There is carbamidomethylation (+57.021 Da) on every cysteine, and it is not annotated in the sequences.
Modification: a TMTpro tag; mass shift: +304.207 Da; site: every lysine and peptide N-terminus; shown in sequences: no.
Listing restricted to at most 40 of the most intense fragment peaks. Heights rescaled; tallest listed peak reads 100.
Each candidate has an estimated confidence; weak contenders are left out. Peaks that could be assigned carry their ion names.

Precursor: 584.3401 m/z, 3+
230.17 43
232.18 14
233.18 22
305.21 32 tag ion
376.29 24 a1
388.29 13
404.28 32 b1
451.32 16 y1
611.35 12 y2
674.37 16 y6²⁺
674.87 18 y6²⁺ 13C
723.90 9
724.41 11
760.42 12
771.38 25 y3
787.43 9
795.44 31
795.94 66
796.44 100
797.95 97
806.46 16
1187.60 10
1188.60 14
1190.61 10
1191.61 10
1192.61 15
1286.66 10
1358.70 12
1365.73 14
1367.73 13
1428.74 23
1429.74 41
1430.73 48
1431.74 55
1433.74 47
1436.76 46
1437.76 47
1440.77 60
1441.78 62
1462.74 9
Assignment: VGSKCCK
Assignment confidence: high
Modifications: only the fixed ones
Calculated monoisotopic mass: 1750.0051 Da
Error: -3.8 ppm
Intensity explained: 15%
Cleavages seen: 4 of 6
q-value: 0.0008
From protein: Albumin (ALB, P02768)
Position in protein: 457-463
Species: Homo sapiens
Order not shown by the fragments: G2-K4

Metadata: Sample origin: Homo sapiens. Digestion protease: trypsin. Instrument = Orbitrap Exploris 480; fragmentation = HCD.